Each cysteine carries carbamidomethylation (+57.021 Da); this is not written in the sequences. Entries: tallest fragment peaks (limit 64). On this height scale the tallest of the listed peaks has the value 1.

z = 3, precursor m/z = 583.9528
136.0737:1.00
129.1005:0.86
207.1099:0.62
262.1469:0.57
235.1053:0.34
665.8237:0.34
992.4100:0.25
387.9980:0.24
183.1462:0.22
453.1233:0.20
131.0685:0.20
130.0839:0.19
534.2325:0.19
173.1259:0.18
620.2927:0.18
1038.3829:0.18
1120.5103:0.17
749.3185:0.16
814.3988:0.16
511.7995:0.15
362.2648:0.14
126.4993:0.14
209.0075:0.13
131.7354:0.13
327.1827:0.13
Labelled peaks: y_2 262.1469, y_6 620.2927, y_10 992.4100, y_11 1120.5103, y_13 2+ 665.8237, b_2 235.1053, a_2 207.1099, imm Y 136.0737
Best hit: AYGQPIKAGDESGVDSR, 90%
Mods: none
Chemical formula: C73H116N22O28
Calculated monoisotopic mass: 1748.8329 Da
Error: +2.1 ppm
Matched intensity: 49%
Bond coverage: 6 of 16
Observed mass: 1748.837 Da

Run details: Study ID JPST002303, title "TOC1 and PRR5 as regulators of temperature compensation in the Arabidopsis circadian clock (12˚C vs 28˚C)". Sampled organism(s): Arabidopsis thaliana. Digestion was done with trypsin. Fragmentation was carried out by HCD, with Orbitrap Exploris 480 as the instrument.